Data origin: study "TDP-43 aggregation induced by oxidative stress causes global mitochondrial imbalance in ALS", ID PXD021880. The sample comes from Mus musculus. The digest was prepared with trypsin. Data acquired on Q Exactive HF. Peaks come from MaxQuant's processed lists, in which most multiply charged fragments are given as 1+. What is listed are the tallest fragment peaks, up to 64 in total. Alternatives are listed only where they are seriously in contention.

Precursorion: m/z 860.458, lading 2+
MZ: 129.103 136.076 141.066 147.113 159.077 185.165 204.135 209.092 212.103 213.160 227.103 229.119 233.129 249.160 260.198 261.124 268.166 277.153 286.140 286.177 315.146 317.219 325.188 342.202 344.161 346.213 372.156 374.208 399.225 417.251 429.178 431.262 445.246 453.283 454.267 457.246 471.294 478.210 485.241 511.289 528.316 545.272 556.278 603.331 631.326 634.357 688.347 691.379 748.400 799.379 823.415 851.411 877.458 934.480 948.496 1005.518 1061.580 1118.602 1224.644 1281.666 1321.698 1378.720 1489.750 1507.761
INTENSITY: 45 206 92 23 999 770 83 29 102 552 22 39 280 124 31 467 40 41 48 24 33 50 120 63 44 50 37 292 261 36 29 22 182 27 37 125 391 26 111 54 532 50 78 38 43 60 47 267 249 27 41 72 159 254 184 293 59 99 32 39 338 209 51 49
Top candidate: IVE[+57.0215]PYIAWGYPNLK
How sure: 0.65
Observed mass: 1718.901 Da
Explained peaks: [(147.113, "y1"), (260.198, "y2"), (471.294, "y4"), (634.357, "y5"), (691.379, "y6"), (877.458, "y7"), (948.496, "y8"), (1061.580, "y9"), (1224.644, "y10"), (1321.698, "y11"), (1507.761, "y12"), (213.160, "b2"), (399.225, "b3"), (129.103, "y1-H2O"), (453.283, "y4-H2O"), (454.267, "y4-NH3"), (1489.750, "y12-H2O"), (185.165, "a2"), (315.146, "internal AWG"), (325.188, "internal PNL"), (374.208, "internal PYI"), (445.246, "internal PYIA"), (478.210, "internal AWGY"), (631.326, "internal PYIAW"), (688.347, "internal PYIAWG"), (136.076, "Imm-Y")]